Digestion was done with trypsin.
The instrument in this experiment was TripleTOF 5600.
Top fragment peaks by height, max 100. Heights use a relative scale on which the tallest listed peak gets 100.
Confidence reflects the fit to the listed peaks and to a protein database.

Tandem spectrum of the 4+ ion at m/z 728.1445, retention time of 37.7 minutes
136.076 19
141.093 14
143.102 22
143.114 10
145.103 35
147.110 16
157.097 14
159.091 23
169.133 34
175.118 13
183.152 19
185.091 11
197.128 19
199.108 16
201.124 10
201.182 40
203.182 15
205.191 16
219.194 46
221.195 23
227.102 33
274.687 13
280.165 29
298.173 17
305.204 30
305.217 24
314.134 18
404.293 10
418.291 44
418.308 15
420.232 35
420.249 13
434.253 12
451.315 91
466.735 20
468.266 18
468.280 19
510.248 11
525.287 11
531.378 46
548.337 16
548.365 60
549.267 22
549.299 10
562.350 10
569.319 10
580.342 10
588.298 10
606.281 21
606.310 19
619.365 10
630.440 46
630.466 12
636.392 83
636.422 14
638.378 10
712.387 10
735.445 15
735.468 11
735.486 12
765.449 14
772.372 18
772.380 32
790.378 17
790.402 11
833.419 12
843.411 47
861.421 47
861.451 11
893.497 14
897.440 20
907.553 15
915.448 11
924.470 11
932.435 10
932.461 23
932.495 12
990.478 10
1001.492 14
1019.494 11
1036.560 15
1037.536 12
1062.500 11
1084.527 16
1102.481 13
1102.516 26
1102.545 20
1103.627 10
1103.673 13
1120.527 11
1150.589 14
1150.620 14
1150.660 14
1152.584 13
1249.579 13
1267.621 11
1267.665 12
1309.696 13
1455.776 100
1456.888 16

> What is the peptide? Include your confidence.
[+304.2054]-DEGPSAASTFIISPEPVTAVGQK[+304.2054] (0.99)

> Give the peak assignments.
314.134: SPE internal, 420.232: b1, 451.315: y1, 468.280: PVTAV internal, 562.350: y2-NH3, 588.298: b3-H2O, 606.310: b3, 619.365: y3-NH3, 636.392: y3, 735.468: y4, 765.449: y12++, 772.380: b5-H2O, 790.378: b5, 843.411: b6-H2O, 861.421: b6, 907.553: y6, 932.461: b7, 1001.492: b8-H2O, 1019.494: b8, 1102.545: b9-H2O, 1103.673: y8, 1120.527: b9, 1249.579: b10-H2O, 1267.621: b10

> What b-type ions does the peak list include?
b1, b3, b5, b6, b7, b8, b9 and b10.